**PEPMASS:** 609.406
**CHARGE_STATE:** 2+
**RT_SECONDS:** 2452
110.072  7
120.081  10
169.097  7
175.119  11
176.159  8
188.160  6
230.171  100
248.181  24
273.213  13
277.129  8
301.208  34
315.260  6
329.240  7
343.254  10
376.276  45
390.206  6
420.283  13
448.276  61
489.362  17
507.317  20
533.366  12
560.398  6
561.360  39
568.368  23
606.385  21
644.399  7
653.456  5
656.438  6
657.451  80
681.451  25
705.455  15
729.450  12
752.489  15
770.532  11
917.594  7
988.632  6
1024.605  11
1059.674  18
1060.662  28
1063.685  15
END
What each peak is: 120.081 is immonium F; 169.097 is internal PA; 230.171 is whole tag; 273.213 is a(1); 301.208 is b(1); 376.276 is y(1); 420.283 is a(2); 448.276 is b(2); 489.362 is y(2); 533.366 is a(3); 560.398 is y(3); 561.360 is b(3); 657.451 is y(4); 729.450 is b(5); 770.532 is y(5)
Candidate: [TMT6plex]-AFLPALK[TMT6plex]
Confidence in the match: very strong
Theoretical neutral mass: 1216.7949 Da | Organism: Homo sapiens | Neutral mass: 1216.797 Da
Probable second peptide in the scan: [TMT6plex]-LGPALATGNVVVMK[TMT6plex], 3+, precursor 610.04. Ions: 507.317 is y(2); 568.368 is b(4); 606.385 is y(3); 681.451 is b(5); 705.455 is y(4); 752.489 is b(6); 1024.605 is b(9)

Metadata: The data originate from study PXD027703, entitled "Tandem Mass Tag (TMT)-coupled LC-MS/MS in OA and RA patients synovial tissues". The origin of the sample is Homo sapiens. Conditions of this sample: run type: fraction series; material: synovial tissue; mixed groups: rheumatoid arthritis pools and osteoarthritis pools; extract: high pH reversed-phase peptide fraction. The sample was digested using trypsin. Note that the data were acquired on Q Exactive with HCD fragmentation.